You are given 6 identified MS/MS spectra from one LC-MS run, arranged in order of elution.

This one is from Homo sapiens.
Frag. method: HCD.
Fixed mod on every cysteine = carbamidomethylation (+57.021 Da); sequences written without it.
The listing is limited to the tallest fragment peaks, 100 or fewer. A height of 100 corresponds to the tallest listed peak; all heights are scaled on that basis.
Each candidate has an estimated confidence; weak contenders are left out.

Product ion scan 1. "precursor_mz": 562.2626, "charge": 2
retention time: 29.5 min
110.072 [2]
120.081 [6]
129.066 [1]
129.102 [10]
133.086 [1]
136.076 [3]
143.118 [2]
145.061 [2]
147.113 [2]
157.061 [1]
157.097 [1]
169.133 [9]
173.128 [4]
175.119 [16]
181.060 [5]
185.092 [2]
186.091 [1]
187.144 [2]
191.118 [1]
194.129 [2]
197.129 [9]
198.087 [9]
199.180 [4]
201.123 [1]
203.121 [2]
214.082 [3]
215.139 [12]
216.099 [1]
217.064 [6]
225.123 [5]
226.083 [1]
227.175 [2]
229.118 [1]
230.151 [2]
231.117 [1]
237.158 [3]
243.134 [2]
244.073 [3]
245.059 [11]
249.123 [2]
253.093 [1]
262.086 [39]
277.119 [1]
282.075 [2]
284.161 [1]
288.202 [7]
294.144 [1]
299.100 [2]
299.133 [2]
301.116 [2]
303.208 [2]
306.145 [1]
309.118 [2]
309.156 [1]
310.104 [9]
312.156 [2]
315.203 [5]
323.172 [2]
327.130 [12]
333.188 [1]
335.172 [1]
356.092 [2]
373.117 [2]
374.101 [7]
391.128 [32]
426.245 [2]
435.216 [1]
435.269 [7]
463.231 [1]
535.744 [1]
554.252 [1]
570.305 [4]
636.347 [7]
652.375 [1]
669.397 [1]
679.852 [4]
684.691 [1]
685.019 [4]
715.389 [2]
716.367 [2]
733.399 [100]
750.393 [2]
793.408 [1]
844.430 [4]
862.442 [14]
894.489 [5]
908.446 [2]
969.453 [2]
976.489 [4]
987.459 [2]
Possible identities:
1. M[+15.9949]NEPSNFIR: confident
Calculated monoisotopic mass: 1122.5128 Da; Mass error: -1.9 ppm; Share of listed intensity explained: 61%; Order taken from the database: S5-N6
Annotation:
- 733.399: y6
- 262.086: b2
- 391.128: b3
- 175.119: y1
- 862.442: y7
- 327.130: b3-CH4SO
- 245.059: b2-NH3
- 198.087: b2-CH4SO
- 435.269: y3
- 636.347: y5
- 374.101: b3-NH3
- 288.202: y2
- 120.081: imm F
- 976.489: y8
- 844.430: y7-H2O
- 244.073: b2-H2O
- 185.092: internal-PS
- 373.117: b3-H2O
- 299.133: internal-PSN
- 715.389: y6-H2O
- 716.367: y6-NH3
- 157.097: internal-PS-CO

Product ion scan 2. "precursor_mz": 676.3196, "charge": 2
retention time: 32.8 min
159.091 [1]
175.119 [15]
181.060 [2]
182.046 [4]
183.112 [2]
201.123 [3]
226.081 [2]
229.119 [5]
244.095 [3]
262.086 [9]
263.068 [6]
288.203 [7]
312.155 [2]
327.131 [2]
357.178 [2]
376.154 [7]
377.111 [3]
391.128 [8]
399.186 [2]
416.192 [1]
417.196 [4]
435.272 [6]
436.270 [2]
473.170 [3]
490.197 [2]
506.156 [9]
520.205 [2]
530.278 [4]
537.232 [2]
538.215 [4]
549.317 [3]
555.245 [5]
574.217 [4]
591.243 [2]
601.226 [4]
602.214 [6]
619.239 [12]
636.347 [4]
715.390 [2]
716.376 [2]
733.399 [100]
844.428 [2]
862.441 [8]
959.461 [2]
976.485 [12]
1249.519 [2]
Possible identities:
1. IDM[+15.9949]NEPSNFIR: confident
Calculated monoisotopic mass: 1350.6238 Da; Mass error: +0.6 ppm; Share of listed intensity explained: 87%; Order taken from the database: I1-D2
Annotation:
- 733.399: y6
- 175.119: y1
- 976.485: y8
- 619.239: b5
- 506.156: internal-DM[+15.9949]NE
- 262.086: internal-M[+15.9949]N
- 391.128: internal-M[+15.9949]NE
- 862.441: y7
- 288.203: y2
- 376.154: b3
- 602.214: b5-NH3
- 435.272: y3
- 263.068: internal-DM[+15.9949]
- 555.245: b5-CH4SO
- 229.119: b2
- 636.347: y5
- 601.226: b5-H2O
- 201.123: a2
- 473.170: b4-NH3
- 549.317: y4
- 244.095: internal-NE
- 377.111: internal-DM[+15.9949]N
- 490.197: b4
- 715.390: y6-H2O
- 716.376: y6-NH3
- 959.461: y8-NH3
- 591.243: a5
- 226.081: internal-NE-H2O
- 312.155: b3-CH4SO
- 844.428: y7-H2O

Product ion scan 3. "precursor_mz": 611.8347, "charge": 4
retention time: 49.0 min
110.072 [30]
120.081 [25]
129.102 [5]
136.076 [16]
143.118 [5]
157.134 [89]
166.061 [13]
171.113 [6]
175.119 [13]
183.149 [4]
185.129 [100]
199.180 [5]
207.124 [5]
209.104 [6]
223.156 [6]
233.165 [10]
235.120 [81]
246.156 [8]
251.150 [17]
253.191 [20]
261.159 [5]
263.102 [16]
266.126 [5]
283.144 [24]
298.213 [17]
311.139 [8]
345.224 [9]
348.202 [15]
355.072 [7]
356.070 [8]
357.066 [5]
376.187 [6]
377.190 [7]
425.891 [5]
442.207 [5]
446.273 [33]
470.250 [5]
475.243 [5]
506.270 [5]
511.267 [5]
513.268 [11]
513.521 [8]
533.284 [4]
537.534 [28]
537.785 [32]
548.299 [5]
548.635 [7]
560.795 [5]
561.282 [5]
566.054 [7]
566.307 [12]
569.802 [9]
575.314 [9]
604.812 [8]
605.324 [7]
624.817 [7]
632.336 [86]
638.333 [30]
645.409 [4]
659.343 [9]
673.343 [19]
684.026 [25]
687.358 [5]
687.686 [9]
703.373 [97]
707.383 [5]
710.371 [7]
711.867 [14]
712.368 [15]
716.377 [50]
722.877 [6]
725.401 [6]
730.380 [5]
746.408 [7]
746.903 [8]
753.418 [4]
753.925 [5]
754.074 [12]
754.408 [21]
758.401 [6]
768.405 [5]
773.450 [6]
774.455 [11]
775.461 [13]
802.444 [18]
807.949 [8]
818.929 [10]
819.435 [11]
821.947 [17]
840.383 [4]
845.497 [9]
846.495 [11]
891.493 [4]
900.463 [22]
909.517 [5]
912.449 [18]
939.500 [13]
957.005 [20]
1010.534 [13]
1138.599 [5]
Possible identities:
1. ALLPHLYTLFHQAHVAGETVAR: confident
Calculated monoisotopic mass: 2443.3124 Da; Mass error: -1.1 ppm; Share of listed intensity explained: 74%; Order taken from the database: A1-L2
Annotation:
- 185.129: b2
- 703.373: y7
- 157.134: a2
- 632.336: y6
- 235.120: internal-PH
- 716.377: y19+++
- 446.273: y4
- 537.785: y19++++ M+1
- 110.072: imm H
- 638.333: y12++
- 537.534: y19++++
- 120.081: imm F
- 684.026: y18+++
- 900.463: y16++
- 754.408: y20+++ M+1
- 957.005: y17++
- 802.444: y8
- 251.150: internal-HL
- 298.213: b3
- 821.947: b14++
- 136.076: imm Y
- 712.368: y13++ M+1
- 348.202: internal-LPH
- 711.867: y13++
- 939.500: y9
- 1010.534: y10
- 175.119: y1
- 754.074: y20+++
- 819.435: y15++ M+1
- 818.929: y15++
- 233.165: internal-LF-CO
- 345.224: y3
- 575.314: y5
- 569.802: y11++
- 246.156: y2
- 548.635: b14+++ M+1
- 223.156: internal-HL-CO
- 725.401: internal-PHLYTL
- 171.113: internal-VA
- 209.104: internal-AH
- 548.299: b14+++
- 207.124: internal-PH-CO
- 1138.599: y11
- 261.159: internal-LF
- 425.891: y12+++
- 909.517: b8
- 753.925: b13++ M+1
- 511.267: internal-PHLY
- 768.405: y14++
- 143.118: internal-VA-CO
- 470.250: y9++
- 266.126: internal-HQ
- 560.795: y11-H2O++
- 645.409: b6
- 753.418: b13++

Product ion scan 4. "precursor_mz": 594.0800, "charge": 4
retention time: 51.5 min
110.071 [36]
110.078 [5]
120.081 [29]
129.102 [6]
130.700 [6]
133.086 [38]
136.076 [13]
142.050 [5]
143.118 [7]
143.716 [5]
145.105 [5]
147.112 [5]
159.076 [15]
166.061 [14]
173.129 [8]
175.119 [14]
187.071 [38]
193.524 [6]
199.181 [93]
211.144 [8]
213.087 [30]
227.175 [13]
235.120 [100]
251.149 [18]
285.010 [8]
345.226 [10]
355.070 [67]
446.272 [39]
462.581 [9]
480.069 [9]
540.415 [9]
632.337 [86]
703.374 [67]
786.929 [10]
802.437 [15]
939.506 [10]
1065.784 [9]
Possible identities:
1. LLPHLYTLFHQAHVAGETVAR: fairly confident
Calculated monoisotopic mass: 2372.2753 Da; Mass error: +6.5 ppm; Share of listed intensity explained: 70%; Order taken from the database: P3-A12, G16-E17, V19-A20
Annotation:
- 235.120: internal-PH
- 199.181: a2
- 632.337: y6
- 703.374: y7
- 446.272: y4
- 187.071: internal-GE
- 110.071: imm H
- 120.081: imm F
- 251.149: internal-HL
- 159.076: internal-GE-CO
- 802.437: y8
- 175.119: y1
- 136.076: imm Y
- 227.175: b2
- 939.506: y9
- 345.226: y3
- 211.144: internal-LP

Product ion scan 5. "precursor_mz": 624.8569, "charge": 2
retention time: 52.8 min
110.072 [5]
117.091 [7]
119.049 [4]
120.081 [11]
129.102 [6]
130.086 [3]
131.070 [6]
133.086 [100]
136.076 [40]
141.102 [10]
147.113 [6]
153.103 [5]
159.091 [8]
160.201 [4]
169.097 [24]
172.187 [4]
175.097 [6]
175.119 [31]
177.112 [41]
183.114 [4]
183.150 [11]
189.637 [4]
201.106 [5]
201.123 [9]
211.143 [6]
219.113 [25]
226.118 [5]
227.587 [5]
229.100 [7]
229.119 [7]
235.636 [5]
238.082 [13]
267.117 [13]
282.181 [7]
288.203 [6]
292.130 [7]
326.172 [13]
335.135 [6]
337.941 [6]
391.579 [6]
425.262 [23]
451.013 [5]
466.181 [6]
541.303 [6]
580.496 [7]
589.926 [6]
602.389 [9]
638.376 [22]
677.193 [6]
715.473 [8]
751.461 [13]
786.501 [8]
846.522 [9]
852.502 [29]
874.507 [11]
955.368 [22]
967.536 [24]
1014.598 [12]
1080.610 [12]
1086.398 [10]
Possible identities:
1. APLDTINVHLR: confident
Calculated monoisotopic mass: 1247.6986 Da; Mass error: +0.5 ppm; Share of listed intensity explained: 29%; Order taken from the database: A1-P2, N7-V8
Annotation:
- 175.119: y1
- 852.502: y7
- 967.536: y8
- 169.097: b2
- 425.262: y3
- 638.376: y5
- 751.461: y6
- 326.172: internal-PLD
- 1080.610: y9
- 141.102: a2
- 282.181: b3
- 288.203: y2
- 110.072: imm H

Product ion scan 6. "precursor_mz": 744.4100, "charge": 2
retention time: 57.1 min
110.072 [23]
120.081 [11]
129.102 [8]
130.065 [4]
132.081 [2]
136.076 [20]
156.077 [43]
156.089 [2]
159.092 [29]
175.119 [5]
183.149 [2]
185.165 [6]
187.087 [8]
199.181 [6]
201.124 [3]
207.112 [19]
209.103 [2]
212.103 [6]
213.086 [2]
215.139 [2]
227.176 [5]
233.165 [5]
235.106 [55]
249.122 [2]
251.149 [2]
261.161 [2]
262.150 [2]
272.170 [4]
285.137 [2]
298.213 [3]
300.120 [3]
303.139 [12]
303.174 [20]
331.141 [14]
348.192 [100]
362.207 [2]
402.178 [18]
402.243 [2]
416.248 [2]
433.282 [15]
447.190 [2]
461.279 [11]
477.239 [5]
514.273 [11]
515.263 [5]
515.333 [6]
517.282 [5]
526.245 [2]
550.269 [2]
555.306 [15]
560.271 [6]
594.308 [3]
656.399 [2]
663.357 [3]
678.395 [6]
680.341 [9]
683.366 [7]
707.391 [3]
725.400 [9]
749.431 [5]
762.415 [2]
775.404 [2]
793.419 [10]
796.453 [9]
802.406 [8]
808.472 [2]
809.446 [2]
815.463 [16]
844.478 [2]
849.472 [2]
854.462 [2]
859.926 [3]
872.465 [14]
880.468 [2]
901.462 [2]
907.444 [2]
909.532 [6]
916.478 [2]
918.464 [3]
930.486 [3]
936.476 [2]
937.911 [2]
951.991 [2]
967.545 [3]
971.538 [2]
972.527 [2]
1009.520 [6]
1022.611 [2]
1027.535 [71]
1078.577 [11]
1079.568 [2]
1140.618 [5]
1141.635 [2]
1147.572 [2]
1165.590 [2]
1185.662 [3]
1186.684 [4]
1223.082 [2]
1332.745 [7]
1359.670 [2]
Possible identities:
1. YALLPHLYTLFH: fairly confident
Calculated monoisotopic mass: 1486.7973 Da; Mass error: +5.5 ppm; Share of listed intensity explained: 58%; Order taken from the database: Y1-A2, T9-L10
Annotation:
- 348.192: b3
- 1027.535: y8
- 235.106: b2
- 156.077: y1
- 110.072: imm H
- 136.076: imm Y
- 207.112: a2
- 433.282: a4
- 120.081: imm F
- 514.273: y8++
- 461.279: b4
- 793.419: y6
- 725.400: internal-PHLYTL
- 680.341: y5
- 1332.745: b11
- 199.181: internal-LL-CO
- 1009.520: y8-H2O
- 517.282: y4
- 233.165: internal-LF-CO
- 227.176: internal-LL
- 515.263: internal-HLYT
- 1140.618: y9
- 930.486: y7
- 1185.662: b10
- 298.213: internal-ALL
- 808.472: b7
- 971.538: b8
- 285.137: y2-H2O
- 261.161: internal-LF
- 362.207: internal-TLF
- 775.404: y6-H2O
- 251.149: internal-HL
- 215.139: internal-TL